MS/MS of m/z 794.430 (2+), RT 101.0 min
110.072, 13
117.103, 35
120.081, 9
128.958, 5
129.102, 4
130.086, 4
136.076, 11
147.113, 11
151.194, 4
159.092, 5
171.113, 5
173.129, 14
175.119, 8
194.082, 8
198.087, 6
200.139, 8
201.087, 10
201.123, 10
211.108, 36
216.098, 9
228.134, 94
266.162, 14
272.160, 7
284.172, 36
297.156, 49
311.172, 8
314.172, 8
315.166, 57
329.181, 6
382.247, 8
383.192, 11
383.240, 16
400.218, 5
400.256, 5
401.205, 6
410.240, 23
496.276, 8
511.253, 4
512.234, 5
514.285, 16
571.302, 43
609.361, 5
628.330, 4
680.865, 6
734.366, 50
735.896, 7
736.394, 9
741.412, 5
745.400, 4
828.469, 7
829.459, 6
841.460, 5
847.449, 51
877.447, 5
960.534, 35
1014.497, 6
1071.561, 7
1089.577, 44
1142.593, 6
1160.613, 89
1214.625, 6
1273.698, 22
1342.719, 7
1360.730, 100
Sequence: VQSIAELLYGMVHK - 99%
PTMs: none; Formula: C72H118N18O20S; Theoretical neutral mass: 1586.8490 Da; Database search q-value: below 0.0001; Protein: ATP synthase subunit a (atpB, A1B619); Position in protein: 65-78; Organism: Paracoccus denitrificans; Precursor neutral mass: 1586.845 Da
Annotation:
110.072 immonium H
129.102 y1-H2O
130.086 y1-NH3
136.076 immonium Y
147.113 y1
173.129 internal SI-CO
198.087 internal QS-H2O
200.139 a2
201.087 internal AE
201.123 internal SI
211.108 b2-NH3
216.098 internal QS
228.134 b2
266.162 y2-H2O
272.160 internal SIA
284.172 y2
297.156 b3-H2O
311.172 internal QSI-H2O
314.172 internal IAE
315.166 b3
329.181 internal QSI
383.240 y3
400.218 internal QSIA
401.205 internal SIAE
410.240 b4-H2O
514.285 y4
571.302 y5
628.330 b6
680.865 y12^2+
734.366 y6
735.896 y13-H2O^2+
736.394 y13-H2O^2+ M+1
741.412 b7
847.449 y7
960.534 y8
1071.561 y9-H2O
1089.577 y9
1142.593 y10-H2O
1160.613 y10
1273.698 y11
1342.719 y12-H2O
1360.730 y12

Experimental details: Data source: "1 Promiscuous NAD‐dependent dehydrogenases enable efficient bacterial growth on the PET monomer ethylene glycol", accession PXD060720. Species of origin: Paracoccus denitrificans SD1. Sample conditions: material: cells. Digestion: trypsin. The spectra come from Orbitrap Exploris 480, and fragmentation was by HCD.